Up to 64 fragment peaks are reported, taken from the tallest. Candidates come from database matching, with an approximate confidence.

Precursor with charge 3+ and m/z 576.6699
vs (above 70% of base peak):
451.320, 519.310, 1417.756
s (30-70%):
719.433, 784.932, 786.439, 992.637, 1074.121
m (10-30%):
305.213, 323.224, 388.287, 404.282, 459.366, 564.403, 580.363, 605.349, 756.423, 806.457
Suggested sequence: (+304.21)-VDLSSWREK(+304.21) (0.99)
Modifications: a TMTpro tag on the N-terminus and a TMTpro tag on K9; Calculated monoisotopic mass: 1726.9863 Da; Precursor error: +0.9 ppm; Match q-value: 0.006; Measured neutral mass: 1726.988 Da; Residues the ladder does not order: L3-S4, W6-R7
Matched peaks:
451.320,y1
580.363,y2
605.349,y7++
404.282,b1
519.310,b2
719.433,b4
806.457,b5
305.213,cleaved tag

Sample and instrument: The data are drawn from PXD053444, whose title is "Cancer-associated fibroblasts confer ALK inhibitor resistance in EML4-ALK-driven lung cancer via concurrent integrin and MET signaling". Species: Homo sapiens. Experimental condition: run type: fraction series; extract: whole proteome (no phospho-enrichment); tmt channels: vehicle (DMSO) or ALK inhibitor (AL1), monoculture or coculture with fibroblasts, 4 replicates each; fraction: 20. Protein digestion was performed with trypsin. MS used: Q Exactive.